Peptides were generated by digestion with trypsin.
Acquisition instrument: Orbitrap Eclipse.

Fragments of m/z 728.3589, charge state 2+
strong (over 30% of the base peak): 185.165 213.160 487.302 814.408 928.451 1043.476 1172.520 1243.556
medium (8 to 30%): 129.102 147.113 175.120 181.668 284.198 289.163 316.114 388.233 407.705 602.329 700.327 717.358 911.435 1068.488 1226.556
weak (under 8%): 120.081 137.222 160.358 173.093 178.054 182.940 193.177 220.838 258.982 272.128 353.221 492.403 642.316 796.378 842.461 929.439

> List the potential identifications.
- VIAEDNPDDVVNR [99%]

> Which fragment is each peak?
- y1, 175.120
- a2, 185.165
- b2, 213.160
- b3, 284.198
- y2, 289.163
- AED internal, 316.114
- y3, 388.233
- y7 2+, 407.705
- y4, 487.302
- y5, 602.329
- b6, 642.316
- y6-NH3, 700.327
- y6, 717.358
- y7, 814.408
- y8-NH3, 911.435
- y8, 928.451
- y9, 1043.476
- b10, 1068.488
- y10, 1172.520
- y11, 1243.556

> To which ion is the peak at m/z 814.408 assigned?
Peak m/z 814.408 -> y7: the last 7 residues (PDDVVNR), charge 1+.

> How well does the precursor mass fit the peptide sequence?
theoretical_mz=728.3573; error=+2.1 ppm.

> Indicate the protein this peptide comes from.
Cullin, a subunit of E3 ubiquitin ligase (Rv3714c, O69681), residues 272 to 284.

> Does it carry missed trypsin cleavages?
No site was missed.